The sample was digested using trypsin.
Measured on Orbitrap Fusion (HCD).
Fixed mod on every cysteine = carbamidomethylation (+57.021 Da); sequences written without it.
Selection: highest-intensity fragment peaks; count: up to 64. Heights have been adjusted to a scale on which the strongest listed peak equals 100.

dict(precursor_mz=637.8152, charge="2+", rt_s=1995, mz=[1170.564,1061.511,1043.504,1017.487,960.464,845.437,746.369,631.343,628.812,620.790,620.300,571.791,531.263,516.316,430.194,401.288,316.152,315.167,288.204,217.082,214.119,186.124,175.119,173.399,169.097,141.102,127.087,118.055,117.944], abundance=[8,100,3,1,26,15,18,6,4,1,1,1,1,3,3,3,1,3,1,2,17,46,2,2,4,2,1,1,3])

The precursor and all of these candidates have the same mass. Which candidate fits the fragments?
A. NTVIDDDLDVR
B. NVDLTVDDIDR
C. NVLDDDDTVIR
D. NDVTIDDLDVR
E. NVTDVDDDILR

Selected: E, NVTDVDDDILR. Matched b and y ions per candidate: 3 for A, 4 for B, 5 for C, 3 for D and 13 for E.

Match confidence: 99%
What each peak is:
- y1, 175.12
- y2, 288.20
- y3, 401.29
- y4, 516.32
- y5, 631.34
- y6, 746.37
- y7, 845.44
- y8, 960.46
- y9, 1061.51
- y9^2, 531.26
- b2, 214.12
- b3, 315.17
- b4, 430.19
- y9-H2O, 1043.50
- y10-H2O^2, 571.79
- a2, 186.12
- p-H2O^2, 628.81
- int TD, 217.08
- int VTD, 316.15